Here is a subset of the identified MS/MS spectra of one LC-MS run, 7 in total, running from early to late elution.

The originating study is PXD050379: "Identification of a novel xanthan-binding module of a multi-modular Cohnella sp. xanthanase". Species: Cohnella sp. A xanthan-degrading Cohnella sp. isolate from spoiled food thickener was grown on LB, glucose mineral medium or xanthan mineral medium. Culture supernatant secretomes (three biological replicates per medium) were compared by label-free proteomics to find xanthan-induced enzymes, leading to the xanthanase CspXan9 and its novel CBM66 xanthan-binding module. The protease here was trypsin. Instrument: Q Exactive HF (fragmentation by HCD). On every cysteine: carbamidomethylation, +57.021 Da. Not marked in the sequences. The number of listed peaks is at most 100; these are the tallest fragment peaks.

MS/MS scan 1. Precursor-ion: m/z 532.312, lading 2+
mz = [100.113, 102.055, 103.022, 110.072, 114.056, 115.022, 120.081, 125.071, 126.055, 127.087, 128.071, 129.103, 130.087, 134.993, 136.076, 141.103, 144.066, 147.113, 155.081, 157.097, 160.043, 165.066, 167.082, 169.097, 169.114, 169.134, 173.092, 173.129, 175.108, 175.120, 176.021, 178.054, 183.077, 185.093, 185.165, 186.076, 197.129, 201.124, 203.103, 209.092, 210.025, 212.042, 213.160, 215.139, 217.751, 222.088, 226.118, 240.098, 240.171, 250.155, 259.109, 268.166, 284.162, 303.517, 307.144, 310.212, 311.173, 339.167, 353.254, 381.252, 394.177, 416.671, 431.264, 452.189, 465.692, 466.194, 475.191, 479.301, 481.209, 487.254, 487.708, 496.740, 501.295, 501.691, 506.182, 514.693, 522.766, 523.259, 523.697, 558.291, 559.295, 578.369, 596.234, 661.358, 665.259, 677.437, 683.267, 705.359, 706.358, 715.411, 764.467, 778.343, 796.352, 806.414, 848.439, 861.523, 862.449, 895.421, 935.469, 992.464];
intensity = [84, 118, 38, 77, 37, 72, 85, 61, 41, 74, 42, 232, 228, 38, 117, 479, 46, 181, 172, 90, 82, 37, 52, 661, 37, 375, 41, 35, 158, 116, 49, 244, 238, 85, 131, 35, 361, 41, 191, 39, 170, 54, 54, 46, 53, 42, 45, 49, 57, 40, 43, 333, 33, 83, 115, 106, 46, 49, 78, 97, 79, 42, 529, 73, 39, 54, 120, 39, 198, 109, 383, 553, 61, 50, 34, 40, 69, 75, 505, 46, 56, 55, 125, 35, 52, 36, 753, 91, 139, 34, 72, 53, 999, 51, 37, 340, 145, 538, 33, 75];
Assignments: 147.113 (y1+) | 479.301 (y4+) | 578.369 (y5+) | 677.437 (y6+) | 764.467 (y7+) | 861.523 (y8+) | 431.264 (y8++) | 203.103 (b2+) | 129.103 (y1-H2O+) | 130.087 (y1-NH3+) | 185.093 (b2-H2O+) | 175.108 (a2+) | 120.081 (immonium F)
Top hit: TTPSVVGFKK, probability 0.90

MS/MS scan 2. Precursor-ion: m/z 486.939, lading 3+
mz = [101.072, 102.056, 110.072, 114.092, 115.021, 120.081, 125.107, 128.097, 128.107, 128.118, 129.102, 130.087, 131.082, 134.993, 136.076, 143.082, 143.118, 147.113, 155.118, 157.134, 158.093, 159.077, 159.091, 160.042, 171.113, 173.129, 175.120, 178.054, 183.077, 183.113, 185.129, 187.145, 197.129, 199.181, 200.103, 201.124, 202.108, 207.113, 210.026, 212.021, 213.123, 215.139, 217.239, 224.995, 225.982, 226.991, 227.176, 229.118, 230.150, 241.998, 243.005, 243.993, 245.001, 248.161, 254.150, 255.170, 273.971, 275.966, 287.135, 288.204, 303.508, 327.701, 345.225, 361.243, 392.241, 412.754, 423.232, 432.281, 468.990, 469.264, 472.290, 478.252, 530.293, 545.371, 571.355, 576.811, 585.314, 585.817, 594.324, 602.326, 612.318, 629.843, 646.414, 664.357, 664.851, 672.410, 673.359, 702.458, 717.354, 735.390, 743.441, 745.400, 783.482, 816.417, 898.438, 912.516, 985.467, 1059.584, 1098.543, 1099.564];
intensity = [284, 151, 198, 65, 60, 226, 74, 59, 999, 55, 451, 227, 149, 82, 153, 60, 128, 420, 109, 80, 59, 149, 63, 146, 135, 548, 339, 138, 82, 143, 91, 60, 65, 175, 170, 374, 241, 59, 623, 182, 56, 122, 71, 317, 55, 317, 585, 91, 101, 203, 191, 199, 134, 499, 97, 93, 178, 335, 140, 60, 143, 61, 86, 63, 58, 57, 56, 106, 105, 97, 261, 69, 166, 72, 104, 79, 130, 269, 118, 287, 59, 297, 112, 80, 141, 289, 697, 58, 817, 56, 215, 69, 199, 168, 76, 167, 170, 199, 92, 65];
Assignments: 147.113 (y1+) | 248.161 (y2+) | 361.243 (y3+) | 432.281 (y4+) | 545.371 (y5+) | 646.414 (y6+) | 392.241 (y7++) | 912.516 (y8+) | 1059.584 (y9+) | 530.293 (y9++) | 594.324 (y10++) | 629.843 (y11++) | 673.359 (y12++) | 201.124 (b2+) | 129.102 (y1-H2O+) | 130.087 (y1-NH3+) | 230.150 (y2-H2O+) | 585.314 (y10-H2O++) | 585.817 (y10-NH3++) | 664.357 (y12-H2O++) | 664.851 (y12-NH3++) | 183.113 (b2-H2O+) | 254.150 (b3-H2O+) | 173.129 (a2+) | 287.135 (internal SAQ) | 101.072 (immonium Q) | 102.056 (immonium E) | 110.072 (immonium H) | 120.081 (immonium F)
Top hit: LSAQFEHTIAITK, probability 0.99

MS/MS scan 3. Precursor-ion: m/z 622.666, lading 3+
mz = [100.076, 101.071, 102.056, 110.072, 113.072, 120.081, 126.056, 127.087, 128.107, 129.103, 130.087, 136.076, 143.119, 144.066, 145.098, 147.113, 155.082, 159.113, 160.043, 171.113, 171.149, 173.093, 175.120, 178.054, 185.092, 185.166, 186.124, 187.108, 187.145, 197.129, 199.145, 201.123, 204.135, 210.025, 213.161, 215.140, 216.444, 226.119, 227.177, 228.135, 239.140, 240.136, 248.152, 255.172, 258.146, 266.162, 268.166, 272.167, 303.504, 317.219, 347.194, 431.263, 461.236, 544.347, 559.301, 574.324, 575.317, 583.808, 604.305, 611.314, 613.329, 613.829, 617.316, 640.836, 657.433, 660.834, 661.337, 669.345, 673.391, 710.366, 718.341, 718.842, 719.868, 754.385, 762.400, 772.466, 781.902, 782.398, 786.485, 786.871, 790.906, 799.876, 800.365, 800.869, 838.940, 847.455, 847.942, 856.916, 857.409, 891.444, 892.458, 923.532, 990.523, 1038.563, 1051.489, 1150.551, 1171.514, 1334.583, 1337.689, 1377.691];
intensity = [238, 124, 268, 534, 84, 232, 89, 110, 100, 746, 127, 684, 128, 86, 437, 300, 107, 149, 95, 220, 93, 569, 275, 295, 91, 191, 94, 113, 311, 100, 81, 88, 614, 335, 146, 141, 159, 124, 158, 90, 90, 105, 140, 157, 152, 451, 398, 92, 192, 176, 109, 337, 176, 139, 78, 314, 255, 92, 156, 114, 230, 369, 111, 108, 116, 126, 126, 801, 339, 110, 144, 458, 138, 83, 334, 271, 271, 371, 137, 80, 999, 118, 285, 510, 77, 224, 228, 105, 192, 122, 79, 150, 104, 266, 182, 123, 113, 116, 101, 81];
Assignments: 147.113 (y1+) | 204.135 (y2+) | 317.219 (y3+) | 159.113 (y3++) | 431.263 (y4+) | 544.347 (y5+) | 657.433 (y6+) | 786.485 (y7+) | 923.532 (y8+) | 1038.563 (y9+) | 583.808 (y10++) | 640.836 (y11++) | 1337.689 (y12+) | 669.345 (y12++) | 762.400 (y14++) | 790.906 (y15++) | 847.455 (y16++) | 173.093 (b2+) | 129.103 (y1-H2O+) | 130.087 (y1-NH3+) | 186.124 (y2-H2O+) | 187.108 (y2-NH3+) | 660.834 (y12-NH3++) | 710.366 (y13-NH3++) | 781.902 (y15-H2O++) | 782.398 (y15-NH3++) | 838.940 (y16-NH3++) | 155.082 (b2-H2O+) | 268.166 (b3-H2O+) | 145.098 (a2+) | 240.136 (internal IGS-H2O) | 258.146 (internal IGS) | 101.071 (immonium Q) | 102.056 (immonium E) | 110.072 (immonium H) | 661.337 (y12-NH3++ iso1)
Top hit: ATIGSVGNQDHELINIGK, probability 0.99

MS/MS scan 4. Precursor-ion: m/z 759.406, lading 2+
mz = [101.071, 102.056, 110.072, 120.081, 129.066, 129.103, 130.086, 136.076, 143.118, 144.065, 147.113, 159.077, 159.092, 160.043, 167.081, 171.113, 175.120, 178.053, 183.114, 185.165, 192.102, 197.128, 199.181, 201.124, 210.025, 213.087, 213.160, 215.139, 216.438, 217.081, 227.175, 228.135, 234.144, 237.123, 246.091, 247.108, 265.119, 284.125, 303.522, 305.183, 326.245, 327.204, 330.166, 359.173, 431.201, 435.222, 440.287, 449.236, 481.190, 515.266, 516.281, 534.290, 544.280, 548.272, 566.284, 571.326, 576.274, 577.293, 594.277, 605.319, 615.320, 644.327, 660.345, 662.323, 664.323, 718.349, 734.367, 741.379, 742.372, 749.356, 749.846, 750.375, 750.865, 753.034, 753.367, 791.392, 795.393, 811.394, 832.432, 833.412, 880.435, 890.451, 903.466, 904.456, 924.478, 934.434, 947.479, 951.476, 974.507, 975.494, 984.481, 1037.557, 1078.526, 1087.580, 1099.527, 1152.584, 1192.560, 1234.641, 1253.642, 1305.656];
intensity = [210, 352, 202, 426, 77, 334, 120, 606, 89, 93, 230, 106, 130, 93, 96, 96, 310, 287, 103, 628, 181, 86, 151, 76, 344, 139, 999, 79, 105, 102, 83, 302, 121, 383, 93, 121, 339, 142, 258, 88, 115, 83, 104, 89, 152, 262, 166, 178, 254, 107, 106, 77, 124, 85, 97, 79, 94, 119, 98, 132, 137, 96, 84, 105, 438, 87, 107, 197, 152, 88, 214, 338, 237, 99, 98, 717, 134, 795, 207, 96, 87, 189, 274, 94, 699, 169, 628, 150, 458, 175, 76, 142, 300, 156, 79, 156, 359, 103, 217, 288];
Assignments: 147.113 (y1+) | 234.144 (y2+) | 435.222 (y4+) | 534.290 (y5+) | 605.319 (y6+) | 734.367 (y7+) | 791.392 (y8+) | 890.451 (y9+) | 947.479 (y10+) | 1078.526 (y11+) | 1192.560 (y12+) | 1305.656 (y13+) | 213.160 (b2+) | 326.245 (b3+) | 440.287 (b4+) | 571.326 (b5+) | 129.103 (y1-H2O+) | 130.086 (y1-NH3+) | 516.281 (y5-H2O+) | 359.173 (y7-NH3++) | 644.327 (y13-H2O++) | 185.165 (a2+) | 327.204 (internal VIN) | 102.056 (immonium E)
Top hit: IVINMGVGEAVSNSK, probability 0.99
Probable second peptide in the scan: YTTDILFSQGSSAK, 2+, precursor 759.38. Ions: 265.119 (b2+) | 305.183 (y3+) | 449.236 (y5+) | 481.190 (b4+) | 577.293 (y6+) | 594.277 (b5+) | 664.323 (y7+) | 811.394 (y8+) | 924.478 (y9+) | 1037.557 (y10+) | 1152.584 (y11+) | 1253.642 (y12+)

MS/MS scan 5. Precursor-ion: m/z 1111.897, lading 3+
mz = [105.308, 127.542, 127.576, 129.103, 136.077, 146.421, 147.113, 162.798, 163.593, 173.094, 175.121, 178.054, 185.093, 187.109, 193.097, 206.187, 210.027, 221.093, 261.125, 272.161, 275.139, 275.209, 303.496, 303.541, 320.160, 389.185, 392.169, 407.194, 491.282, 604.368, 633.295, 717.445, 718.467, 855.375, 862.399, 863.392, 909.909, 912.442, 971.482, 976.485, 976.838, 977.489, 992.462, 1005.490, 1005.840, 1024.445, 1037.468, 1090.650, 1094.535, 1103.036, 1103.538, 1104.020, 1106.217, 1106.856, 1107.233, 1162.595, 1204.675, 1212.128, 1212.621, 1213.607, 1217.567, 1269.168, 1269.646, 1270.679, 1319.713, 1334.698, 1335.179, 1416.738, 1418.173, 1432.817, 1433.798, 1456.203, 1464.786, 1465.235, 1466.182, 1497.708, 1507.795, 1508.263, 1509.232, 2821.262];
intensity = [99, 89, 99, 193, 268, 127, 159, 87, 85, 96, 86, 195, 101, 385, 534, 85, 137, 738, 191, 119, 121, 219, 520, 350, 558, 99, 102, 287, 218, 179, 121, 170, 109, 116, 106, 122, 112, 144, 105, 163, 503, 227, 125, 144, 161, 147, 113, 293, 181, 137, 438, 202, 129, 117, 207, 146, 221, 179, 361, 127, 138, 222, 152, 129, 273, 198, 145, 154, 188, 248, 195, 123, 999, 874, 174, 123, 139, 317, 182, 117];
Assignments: 147.113 (y1+) | 275.209 (y2+) | 491.282 (y4+) | 604.368 (y5+) | 717.445 (y6+) | 1090.650 (y9+) | 1204.675 (y10+) | 1319.713 (y11+) | 1432.817 (y12+) | 1212.128 (y21++) | 221.093 (b2+) | 320.160 (b3+) | 407.194 (b4+) | 129.103 (y1-H2O+) | 187.109 (y3-NH3++) | 389.185 (b4-H2O+) | 193.097 (a2+) | 1106.217 (precursor-NH3+++) | 136.077 (immonium Y) | 1212.621 (y21++ iso1)
Top hit: GYVSPYMITDTDKMEAVLDNPYILITDKK, probability 0.90

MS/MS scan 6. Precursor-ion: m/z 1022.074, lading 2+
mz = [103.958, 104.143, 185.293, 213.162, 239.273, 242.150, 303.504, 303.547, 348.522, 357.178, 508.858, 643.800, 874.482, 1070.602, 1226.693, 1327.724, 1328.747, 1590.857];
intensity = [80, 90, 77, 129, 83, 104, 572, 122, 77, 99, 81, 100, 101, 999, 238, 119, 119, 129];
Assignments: 1226.693 (y12+) | 1327.724 (y13+) | 213.162 (b2+) | 874.482 (b8+) | 1070.602 (b10+) | 242.150 (internal LQ) | 357.178 (internal LQD)
Top hit: IVLQDFTGVPVVVDLAAMR, probability 0.90

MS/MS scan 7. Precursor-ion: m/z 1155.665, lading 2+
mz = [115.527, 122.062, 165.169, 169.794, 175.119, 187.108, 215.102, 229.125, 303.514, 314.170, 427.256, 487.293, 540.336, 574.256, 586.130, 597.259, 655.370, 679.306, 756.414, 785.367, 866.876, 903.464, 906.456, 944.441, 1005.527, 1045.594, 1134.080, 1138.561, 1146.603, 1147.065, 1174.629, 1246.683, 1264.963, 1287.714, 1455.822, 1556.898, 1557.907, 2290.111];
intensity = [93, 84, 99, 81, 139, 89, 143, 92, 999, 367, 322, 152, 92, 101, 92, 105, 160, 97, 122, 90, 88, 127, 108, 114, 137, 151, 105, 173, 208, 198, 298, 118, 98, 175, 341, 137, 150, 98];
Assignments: 1045.594 (y11+) | 1455.822 (y15+) | 1556.898 (y16+) | 215.102 (b2+) | 314.170 (b3+) | 427.256 (b4+) | 540.336 (b5+) | 655.370 (b6+) | 187.108 (a2+) | 1557.907 (y16+ iso1)
Top hit: DVVLLDVTPLSLGIETAGGVLTK, probability 0.90